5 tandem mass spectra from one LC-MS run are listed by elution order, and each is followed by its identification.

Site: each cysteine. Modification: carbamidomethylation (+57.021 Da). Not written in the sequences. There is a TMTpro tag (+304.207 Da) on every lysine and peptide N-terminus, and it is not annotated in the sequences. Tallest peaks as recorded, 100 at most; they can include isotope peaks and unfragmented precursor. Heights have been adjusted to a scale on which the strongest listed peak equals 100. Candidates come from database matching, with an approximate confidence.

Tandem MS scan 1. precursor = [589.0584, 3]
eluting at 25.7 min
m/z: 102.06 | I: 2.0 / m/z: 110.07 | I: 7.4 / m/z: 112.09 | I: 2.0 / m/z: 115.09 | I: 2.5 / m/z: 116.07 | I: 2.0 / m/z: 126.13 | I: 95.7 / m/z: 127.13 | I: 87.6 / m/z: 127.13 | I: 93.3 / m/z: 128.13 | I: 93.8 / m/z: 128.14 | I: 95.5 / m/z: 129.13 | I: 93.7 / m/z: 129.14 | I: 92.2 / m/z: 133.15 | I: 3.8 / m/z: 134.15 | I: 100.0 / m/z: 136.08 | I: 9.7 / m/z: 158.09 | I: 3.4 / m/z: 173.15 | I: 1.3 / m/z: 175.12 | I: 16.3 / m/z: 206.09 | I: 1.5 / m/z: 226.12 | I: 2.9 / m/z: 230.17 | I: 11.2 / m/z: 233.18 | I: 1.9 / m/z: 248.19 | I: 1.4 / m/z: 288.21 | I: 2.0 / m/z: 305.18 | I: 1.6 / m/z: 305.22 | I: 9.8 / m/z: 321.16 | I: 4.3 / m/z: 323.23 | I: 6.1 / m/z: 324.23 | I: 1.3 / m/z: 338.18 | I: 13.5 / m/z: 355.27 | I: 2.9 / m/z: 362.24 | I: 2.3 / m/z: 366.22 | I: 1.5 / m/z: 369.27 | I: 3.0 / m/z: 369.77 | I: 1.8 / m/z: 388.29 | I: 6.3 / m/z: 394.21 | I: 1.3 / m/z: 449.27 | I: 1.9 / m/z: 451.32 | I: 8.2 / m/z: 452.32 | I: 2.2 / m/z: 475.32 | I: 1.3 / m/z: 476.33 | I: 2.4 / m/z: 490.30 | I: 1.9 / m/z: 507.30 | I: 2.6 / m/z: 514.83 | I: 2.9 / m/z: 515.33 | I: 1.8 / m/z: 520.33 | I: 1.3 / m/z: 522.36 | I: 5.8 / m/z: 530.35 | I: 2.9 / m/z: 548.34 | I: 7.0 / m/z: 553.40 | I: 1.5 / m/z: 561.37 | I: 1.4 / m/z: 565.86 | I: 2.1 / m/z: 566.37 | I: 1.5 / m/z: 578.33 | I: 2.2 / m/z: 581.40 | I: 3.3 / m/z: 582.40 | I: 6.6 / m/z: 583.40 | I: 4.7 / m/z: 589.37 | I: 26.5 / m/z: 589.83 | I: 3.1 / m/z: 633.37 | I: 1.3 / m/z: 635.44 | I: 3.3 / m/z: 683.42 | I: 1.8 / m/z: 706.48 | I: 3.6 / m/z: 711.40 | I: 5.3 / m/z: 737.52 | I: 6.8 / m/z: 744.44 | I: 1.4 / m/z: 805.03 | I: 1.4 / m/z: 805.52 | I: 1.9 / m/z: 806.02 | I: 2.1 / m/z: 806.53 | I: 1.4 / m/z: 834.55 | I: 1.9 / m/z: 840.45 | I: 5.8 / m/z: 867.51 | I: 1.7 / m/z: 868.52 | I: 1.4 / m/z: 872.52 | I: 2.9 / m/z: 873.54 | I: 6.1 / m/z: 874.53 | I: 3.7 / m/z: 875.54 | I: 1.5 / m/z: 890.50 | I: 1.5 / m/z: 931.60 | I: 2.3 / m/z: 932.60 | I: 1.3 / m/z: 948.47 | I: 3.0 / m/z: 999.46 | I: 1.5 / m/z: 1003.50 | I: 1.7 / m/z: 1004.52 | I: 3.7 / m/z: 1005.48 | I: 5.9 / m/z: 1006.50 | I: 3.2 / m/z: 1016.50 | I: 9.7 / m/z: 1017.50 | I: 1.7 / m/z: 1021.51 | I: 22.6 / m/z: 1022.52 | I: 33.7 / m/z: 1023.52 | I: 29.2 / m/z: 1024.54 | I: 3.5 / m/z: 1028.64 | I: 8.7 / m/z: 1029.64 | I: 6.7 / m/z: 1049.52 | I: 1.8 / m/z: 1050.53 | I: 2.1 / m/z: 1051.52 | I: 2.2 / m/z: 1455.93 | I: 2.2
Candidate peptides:
  KPPQALAK | 90%
What each peak is: tag reporter at 134.15, tag reporter at 126.13, tag reporter at 128.14, tag reporter at 128.13, tag reporter at 129.13, tag reporter at 127.13, tag reporter at 129.14, tag reporter at 127.13, whole tag at 305.22, y_7 at 1028.64, y_1 at 451.32, b_1 at 737.52, y_7 iso1 at 1029.64, y_2 at 522.36, tag reporter at 133.15, y_4 at 706.48, y_3 at 635.44, b_1++ at 369.27, b_4++ at 530.35, y_7++ at 514.83, y_6 at 931.60, y_1 iso1 at 452.32, b_5++ at 565.86, y_5 at 834.55, b_1++ iso1 at 369.77, b_5++ iso1 at 566.37, y_6 iso1 at 932.60

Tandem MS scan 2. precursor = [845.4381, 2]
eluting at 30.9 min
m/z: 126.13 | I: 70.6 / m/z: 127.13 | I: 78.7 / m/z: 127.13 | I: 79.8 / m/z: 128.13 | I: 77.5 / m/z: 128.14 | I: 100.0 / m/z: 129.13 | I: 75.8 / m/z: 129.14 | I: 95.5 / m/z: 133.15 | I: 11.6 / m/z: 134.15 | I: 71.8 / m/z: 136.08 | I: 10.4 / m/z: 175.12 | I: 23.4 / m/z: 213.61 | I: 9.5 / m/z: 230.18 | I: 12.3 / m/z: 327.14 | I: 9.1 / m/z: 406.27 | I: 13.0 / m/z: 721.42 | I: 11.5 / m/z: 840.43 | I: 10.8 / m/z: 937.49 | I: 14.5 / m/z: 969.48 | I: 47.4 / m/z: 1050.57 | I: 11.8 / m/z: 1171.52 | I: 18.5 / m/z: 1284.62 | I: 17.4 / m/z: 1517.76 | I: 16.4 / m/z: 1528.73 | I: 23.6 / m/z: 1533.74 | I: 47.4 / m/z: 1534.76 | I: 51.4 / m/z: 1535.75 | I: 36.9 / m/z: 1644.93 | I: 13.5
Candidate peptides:
  TLSDESIYSSQR | 99%
What each peak is: tag reporter at 128.14, tag reporter at 129.14, tag reporter at 127.13, tag reporter at 127.13, tag reporter at 128.13, tag reporter at 129.13, tag reporter at 134.15, tag reporter at 126.13, y_8 at 969.48, y_1 at 175.12, y_10 at 1171.52, y_11 at 1284.62, b_6 at 937.49, b_1 at 406.27, b_7 at 1050.57, tag reporter at 133.15, b_4 at 721.42, y_7 at 840.43, imm(Y) at 136.08

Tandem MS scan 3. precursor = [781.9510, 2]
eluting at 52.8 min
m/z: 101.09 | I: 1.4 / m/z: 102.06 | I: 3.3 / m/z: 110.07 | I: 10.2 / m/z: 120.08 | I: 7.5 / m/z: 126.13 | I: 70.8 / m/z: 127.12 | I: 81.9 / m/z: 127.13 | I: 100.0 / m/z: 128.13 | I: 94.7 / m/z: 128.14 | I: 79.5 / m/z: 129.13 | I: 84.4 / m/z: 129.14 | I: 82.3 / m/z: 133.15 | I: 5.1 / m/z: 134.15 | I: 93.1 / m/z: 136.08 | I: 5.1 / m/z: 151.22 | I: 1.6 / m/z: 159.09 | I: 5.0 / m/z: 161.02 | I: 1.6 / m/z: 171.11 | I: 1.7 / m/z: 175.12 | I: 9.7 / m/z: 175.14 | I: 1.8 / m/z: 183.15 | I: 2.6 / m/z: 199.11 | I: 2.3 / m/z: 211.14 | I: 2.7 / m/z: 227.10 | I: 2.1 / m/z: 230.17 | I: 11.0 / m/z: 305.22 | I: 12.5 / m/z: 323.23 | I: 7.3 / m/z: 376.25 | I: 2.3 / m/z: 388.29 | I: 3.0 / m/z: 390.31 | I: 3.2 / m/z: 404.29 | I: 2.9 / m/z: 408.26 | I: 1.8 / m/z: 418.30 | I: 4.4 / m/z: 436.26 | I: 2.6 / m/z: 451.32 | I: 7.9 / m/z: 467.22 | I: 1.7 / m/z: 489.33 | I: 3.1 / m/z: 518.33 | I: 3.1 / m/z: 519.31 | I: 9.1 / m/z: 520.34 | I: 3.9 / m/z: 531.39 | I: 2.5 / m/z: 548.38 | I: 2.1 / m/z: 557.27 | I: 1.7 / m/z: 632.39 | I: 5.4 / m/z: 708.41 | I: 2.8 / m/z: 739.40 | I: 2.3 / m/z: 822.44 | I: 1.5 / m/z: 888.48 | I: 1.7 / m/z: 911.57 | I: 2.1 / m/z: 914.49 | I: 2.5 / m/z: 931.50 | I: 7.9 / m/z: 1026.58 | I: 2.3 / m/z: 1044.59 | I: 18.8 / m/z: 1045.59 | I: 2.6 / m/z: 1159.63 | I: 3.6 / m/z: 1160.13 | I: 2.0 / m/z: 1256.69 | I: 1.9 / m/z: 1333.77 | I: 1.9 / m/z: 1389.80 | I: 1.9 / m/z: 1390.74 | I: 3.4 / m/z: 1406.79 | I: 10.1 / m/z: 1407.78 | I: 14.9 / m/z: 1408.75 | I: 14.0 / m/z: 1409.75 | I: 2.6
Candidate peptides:
  VDIPSLMQSIR | 90%
What each peak is: tag reporter at 127.13, tag reporter at 128.13, tag reporter at 134.15, tag reporter at 129.13, tag reporter at 129.14, tag reporter at 127.12, tag reporter at 128.14, tag reporter at 126.13, y_9 at 1044.59, whole tag at 305.22, y_1 at 175.12, b_2 at 519.31, y_8 at 931.50, b_3 at 632.39, tag reporter at 133.15, y_10 at 1159.63, b_1 at 404.29, y_9 iso1 at 1045.59, y_8-NH3 at 914.49, y_9-H2O at 1026.58, b_6-H2O at 911.57

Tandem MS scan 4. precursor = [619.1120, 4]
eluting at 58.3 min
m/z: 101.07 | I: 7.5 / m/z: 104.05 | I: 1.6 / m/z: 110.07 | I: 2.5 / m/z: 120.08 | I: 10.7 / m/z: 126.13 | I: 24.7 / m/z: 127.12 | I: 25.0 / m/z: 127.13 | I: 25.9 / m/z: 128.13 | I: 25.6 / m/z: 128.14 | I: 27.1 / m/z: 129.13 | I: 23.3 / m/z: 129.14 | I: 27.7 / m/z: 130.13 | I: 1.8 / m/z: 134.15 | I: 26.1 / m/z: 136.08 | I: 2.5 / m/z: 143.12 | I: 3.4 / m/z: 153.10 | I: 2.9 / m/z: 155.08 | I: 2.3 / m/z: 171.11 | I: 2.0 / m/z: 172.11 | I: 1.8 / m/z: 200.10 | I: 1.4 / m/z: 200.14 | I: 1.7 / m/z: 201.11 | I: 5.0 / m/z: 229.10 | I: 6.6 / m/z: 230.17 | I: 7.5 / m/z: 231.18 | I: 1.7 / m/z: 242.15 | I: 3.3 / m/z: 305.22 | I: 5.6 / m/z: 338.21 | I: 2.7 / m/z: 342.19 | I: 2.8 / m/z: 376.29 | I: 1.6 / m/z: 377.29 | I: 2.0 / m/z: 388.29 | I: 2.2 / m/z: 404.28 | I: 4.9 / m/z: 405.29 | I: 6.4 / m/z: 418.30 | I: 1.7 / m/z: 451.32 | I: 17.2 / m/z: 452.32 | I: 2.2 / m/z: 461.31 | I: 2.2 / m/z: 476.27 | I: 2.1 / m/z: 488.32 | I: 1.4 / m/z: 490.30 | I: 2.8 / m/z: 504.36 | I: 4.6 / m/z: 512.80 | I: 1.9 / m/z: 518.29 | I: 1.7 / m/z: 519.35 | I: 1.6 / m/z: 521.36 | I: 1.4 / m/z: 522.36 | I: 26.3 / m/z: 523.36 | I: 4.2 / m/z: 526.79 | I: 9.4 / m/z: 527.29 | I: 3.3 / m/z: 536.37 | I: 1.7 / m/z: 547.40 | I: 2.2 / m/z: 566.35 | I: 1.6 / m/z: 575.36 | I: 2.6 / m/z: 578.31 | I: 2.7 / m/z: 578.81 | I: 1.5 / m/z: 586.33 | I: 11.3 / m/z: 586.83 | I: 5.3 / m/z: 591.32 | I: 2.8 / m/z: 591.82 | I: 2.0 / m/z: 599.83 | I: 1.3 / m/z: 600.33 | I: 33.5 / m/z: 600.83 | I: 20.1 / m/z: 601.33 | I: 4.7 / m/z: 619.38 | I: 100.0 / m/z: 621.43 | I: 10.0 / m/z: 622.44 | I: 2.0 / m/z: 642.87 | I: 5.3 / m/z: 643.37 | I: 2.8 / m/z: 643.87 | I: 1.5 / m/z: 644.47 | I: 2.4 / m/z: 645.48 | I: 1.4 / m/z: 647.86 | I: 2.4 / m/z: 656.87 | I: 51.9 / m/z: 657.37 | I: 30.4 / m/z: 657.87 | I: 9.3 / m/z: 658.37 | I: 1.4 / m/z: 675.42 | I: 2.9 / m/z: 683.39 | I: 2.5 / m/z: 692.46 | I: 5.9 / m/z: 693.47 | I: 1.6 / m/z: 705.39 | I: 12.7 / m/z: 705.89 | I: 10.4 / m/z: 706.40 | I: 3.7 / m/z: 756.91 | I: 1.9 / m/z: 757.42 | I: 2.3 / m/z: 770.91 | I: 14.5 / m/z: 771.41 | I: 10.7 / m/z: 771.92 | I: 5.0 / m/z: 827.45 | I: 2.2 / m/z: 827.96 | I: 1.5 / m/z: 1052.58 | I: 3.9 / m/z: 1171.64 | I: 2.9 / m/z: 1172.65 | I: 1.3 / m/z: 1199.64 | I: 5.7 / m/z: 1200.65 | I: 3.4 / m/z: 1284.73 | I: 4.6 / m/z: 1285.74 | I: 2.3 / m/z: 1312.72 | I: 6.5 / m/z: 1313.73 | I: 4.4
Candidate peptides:
  RVDFETFLPMLQAVAK | 99%
What each peak is: b_8++ at 656.87, b_7++ at 600.33, b_8++ iso1 at 657.37, tag reporter at 129.14, tag reporter at 128.14, y_2 at 522.36, tag reporter at 134.15, tag reporter at 127.13, tag reporter at 128.13, tag reporter at 127.12, tag reporter at 126.13, tag reporter at 129.13, b_7++ iso1 at 600.83, y_1 at 451.32, b_10++ at 770.91, b_9++ at 705.39, b_10++ iso1 at 771.41, imm(F) at 120.08, b_9++ iso1 at 705.89, y_3 at 621.43, b_6++ at 526.79, b_8++ iso2 at 657.87, imm(Q) at 101.07, internal-PM at 229.10, b_8 at 1312.72, y_4 at 692.46, b_7 at 1199.64, whole tag at 305.22, internal-PM-CO at 201.11, b_7++ iso2 at 601.33, a_8 at 1284.73, b_8 iso1 at 1313.73, y_2 iso1 at 523.36, b_6 at 1052.58, b_9++ iso2 at 706.40, b_7 iso1 at 1200.65, internal-AV-CO at 143.12, internal-LQ at 242.15, b_6++ iso1 at 527.29, b_3 at 675.42, a_7 at 1171.64, b_7-H2O++ at 591.32, internal-LPM at 342.19, b_3++ at 338.21, b_8-H2O++ at 647.86, a_8 iso1 at 1285.74, y_1 iso1 at 452.32, b_11++ at 827.45, b_5++ at 476.27, b_7-H2O++ iso1 at 591.82, internal-AV at 171.11, internal-QA-CO at 172.11, tag reporter at 130.13, imm(M) at 104.05, y_4 iso1 at 693.47, internal-QA at 200.10, b_8++ iso3 at 658.37, a_7 iso1 at 1172.65

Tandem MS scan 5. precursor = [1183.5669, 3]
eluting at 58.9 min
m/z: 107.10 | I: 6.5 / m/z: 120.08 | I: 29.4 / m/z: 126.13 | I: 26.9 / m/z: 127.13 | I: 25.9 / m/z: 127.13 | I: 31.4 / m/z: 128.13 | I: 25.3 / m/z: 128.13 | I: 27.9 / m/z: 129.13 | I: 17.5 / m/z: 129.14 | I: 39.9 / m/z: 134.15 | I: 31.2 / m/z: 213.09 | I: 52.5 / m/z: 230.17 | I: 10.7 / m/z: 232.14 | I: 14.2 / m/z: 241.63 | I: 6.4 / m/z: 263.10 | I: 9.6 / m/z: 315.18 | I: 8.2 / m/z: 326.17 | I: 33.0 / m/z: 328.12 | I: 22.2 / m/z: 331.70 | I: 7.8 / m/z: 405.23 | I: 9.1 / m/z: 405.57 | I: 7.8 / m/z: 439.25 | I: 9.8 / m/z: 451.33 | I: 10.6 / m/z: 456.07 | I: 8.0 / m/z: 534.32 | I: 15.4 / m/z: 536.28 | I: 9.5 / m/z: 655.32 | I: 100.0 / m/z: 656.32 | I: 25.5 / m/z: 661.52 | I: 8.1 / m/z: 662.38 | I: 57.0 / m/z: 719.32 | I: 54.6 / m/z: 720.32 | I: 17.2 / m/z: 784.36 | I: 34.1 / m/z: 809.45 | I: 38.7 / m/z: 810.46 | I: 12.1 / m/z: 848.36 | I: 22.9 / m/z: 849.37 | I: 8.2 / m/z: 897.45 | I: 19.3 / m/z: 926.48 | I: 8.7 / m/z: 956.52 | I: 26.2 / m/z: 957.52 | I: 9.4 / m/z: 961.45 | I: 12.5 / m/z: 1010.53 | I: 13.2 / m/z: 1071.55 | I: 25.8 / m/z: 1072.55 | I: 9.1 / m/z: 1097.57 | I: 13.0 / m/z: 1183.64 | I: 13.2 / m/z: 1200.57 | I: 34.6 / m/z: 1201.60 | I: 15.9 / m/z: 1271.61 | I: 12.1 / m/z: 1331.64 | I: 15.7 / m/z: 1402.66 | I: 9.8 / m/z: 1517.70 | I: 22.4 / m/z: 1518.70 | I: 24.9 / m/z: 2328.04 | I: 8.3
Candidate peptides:
  TQQFFDEMADPDLLEESSSLLEPNEM[Oxidation]GR | 90%
What each peak is: y_6-CH4SO at 655.32, b_3 at 662.38, y_6 at 719.32, internal-DP at 213.09, tag reporter at 129.14, b_4 at 809.45, b_7 at 1200.57, y_7-CH4SO at 784.36, internal-PDL at 326.17, tag reporter at 127.13, tag reporter at 134.15, imm(F) at 120.08, tag reporter at 128.13, tag reporter at 126.13, b_5 at 956.52, tag reporter at 127.13, b_6 at 1071.55, y_6-CH4SO iso1 at 656.32, tag reporter at 128.13, b_10 iso1 at 1518.70, y_7 at 848.36, b_10 at 1517.70, internal-DPD at 328.12, y_8-CH4SO at 897.45, tag reporter at 129.13, y_6 iso1 at 720.32, b_8 at 1331.64, b_2 at 534.32, y_2 at 232.14, y_9-CH4SO at 1010.53, y_10-CH4SO at 1097.57, y_8 at 961.45, b_4 iso1 at 810.46, b_9 at 1402.66, internal-FD at 263.10, b_5 iso1 at 957.52, b_6 iso1 at 1072.55, y_7 iso1 at 849.37

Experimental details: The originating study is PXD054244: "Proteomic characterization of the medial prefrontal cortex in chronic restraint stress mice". Sample origin: Mus musculus. The enzyme used for digestion was trypsin. MS used: Orbitrap Fusion Lumos.